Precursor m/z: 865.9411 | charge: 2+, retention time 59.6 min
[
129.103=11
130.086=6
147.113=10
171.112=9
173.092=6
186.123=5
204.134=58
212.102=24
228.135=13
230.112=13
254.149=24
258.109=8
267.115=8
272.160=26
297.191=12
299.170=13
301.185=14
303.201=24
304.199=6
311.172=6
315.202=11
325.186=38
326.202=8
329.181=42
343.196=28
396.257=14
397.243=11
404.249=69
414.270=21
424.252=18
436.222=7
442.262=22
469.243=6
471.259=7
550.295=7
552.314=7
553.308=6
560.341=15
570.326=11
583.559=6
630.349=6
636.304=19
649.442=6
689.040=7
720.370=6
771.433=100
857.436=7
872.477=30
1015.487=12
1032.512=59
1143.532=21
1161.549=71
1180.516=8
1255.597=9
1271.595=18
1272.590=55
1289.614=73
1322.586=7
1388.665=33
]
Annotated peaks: 147.113 y1, 204.134 y2, 303.201 y3, 404.249 y4, 560.341 y6, 771.433 y8, 872.477 y9, 1032.512 y10, 1161.549 y11, 1289.614 y12, 1388.665 y13, 171.112 b2, 272.160 b3, 343.196 b4, 442.262 b5, 570.326 b6, 129.103 y1-H2O, 130.086 y1-NH3, 186.123 y2-H2O, 1015.487 y10-NH3, 1143.532 y11-H2O, 1271.595 y12-H2O, 1272.590 y12-NH3, 636.304 y12-H2O++, 254.149 b3-H2O, 325.186 b4-H2O, 424.252 b5-H2O, 552.314 b6-H2O, 315.202 a4, 414.270 a5, 173.092 int TA, 212.102 int PN, 228.135 int VQ, 230.112 int GTA, 258.109 int QE, 299.170 int AVQ, 329.181 int GTAV
Assignment: IGTAVQEC(cam)TPNGVTVGK - 99%
PTMs: carbamidomethylation on C8
Formula: C72H123N21O26S
Calculated monoisotopic mass: 1729.8669 Da
Intensity explained: 85%
Bonds covered: 13 of 16
Protein: NAD-disulfide oxidoreductase (BATR1942_13880, A0ABM5M0M1)
Location: 231-247
Order not shown by the fragments: I1-G2, P10-N11, G12-V13

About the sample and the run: The sample was prepared from Bacillus atrophaeus ATCC 9372. Experimental condition: strain: ATCC 9372; material: spores; extract: SDS-PAGE single band, trypsin digest. Proteins were proteolysed with trypsin. MS/MS acquired on Q Exactive HF.